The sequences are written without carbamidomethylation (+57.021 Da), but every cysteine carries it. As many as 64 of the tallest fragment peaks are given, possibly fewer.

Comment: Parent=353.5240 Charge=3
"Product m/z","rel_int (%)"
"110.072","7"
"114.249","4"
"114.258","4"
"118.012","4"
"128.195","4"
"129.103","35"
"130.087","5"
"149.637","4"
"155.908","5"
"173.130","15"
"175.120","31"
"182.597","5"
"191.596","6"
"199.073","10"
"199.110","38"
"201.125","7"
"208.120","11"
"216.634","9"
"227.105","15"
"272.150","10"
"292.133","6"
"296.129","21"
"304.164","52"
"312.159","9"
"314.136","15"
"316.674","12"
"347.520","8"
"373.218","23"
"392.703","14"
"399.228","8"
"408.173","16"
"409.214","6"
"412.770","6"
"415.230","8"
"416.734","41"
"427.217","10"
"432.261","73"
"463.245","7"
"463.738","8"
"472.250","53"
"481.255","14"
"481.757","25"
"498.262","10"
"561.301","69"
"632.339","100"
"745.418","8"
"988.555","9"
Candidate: PESLAEKER (confidence 0.99)
Cleavages seen: 8 of 8 | Neutral mass: 1057.550 Da | Residues the ladder does not order: none
Peak identities:
175.120,y1
304.164,y2
432.261,y3
216.634,y3(2+)
561.301,y4
632.339,y5
316.674,y5(2+)
745.418,y6
373.218,y6(2+)
416.734,y7(2+)
481.255,y8(2+)
227.105,b2
314.136,b3
427.217,b4
498.262,b5
415.230,y3-NH3
208.120,y3-NH3(2+)
272.150,y4-H2O(2+)
472.250,y8-H2O(2+)
296.129,b3-H2O
409.214,b4-H2O
199.110,a2
399.228,a4
347.520,parent-H2O(3+)
173.130,int SL-CO
201.125,int SL

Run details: The biological material was derived from Homo sapiens. Fragmentation type: HCD.